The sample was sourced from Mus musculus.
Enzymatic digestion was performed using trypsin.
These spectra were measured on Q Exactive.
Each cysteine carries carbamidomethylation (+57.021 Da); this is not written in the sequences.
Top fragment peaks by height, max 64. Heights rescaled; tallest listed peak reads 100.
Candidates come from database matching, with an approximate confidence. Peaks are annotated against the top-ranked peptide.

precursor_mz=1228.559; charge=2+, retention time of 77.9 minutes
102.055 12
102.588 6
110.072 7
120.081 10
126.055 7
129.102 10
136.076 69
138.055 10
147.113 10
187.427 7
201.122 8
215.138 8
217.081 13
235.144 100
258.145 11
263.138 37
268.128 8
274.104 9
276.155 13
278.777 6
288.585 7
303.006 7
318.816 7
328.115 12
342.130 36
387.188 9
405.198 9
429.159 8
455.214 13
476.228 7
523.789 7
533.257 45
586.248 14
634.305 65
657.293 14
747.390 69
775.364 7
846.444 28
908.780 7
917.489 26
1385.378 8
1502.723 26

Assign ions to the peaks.
  147.113 y1 +K
  276.155 y2 +E
  405.198 y3 +E
  476.228 y4 +A
  533.257 y5 +G
  634.305 y6 +T
  747.390 y7 +L
  846.444 y8 +V
  917.489 y9 +A
  1502.723 y14
  263.138 b2 +YV
  129.102 y1-H2O
  258.145 y2-H2O
  387.188 y3-H2O
  235.144 a2
  215.138 int(LT)
  217.081 int(DT)
  274.104 int(TDG)
  342.130 int(PED)
  429.159 int(SPED)
  455.214 int(PEDL)
  657.293 int(PEDLMA)
  102.055 immonium E
  136.076 immonium Y

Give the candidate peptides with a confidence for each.
YVEDTDGSSPEDLMAVLTGAEEK, 99%

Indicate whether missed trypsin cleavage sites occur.
Zero.